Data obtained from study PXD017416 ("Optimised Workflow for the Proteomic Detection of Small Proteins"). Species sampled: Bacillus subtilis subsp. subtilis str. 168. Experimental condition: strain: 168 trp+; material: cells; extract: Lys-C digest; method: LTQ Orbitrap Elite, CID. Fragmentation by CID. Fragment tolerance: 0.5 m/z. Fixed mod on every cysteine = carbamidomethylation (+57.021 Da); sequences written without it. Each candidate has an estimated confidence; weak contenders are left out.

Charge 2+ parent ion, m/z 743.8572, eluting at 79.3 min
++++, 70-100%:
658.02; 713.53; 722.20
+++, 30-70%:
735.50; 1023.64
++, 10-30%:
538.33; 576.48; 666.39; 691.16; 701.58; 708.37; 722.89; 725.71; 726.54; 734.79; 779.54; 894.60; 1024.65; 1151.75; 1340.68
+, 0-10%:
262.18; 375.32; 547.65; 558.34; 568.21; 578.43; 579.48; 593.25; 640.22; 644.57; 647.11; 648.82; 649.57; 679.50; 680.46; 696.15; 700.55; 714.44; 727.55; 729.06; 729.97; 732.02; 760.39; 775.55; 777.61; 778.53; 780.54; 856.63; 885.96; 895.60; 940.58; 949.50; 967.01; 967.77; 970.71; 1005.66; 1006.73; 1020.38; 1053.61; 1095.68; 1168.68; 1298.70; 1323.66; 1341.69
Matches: {"(carb)-EYKEDLQYLDK": "85%", "something else": "15%"}
Modified residues: carbamylation on the N-terminus
Elemental formula: C66H99N15O24
Calculated mass: 1485.6987 Da
Intensity explained: 45%
Cleavages seen: 10 of 10
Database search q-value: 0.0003
Precursor neutral mass: 1485.700 Da
Order taken from the database: none
Annotation:
- 262.18: y(2)
- 375.32: y(3)
- 538.33: y(4)
- 576.48: y(9)^2+
- 593.25: b(4)
- 658.02: y(10)^2+
- 666.39: y(5)
- 680.46: a(5)
- 708.37: b(5)
- 734.79: precursor-H2O^2+
- 779.54: y(6)
- 780.54: y(6) 13C
- 894.60: y(7)
- 895.60: y(7) 13C
- 949.50: b(7)
- 1005.66: y(8)-H2O
- 1006.73: y(8)-H2O 13C
- 1023.64: y(8)
- 1024.65: y(8) 13C
- 1095.68: b(8)-NH3
- 1151.75: y(9)
- 1323.66: b(10)-NH3
- 1340.68: b(10)
- 1341.69: b(10) 13C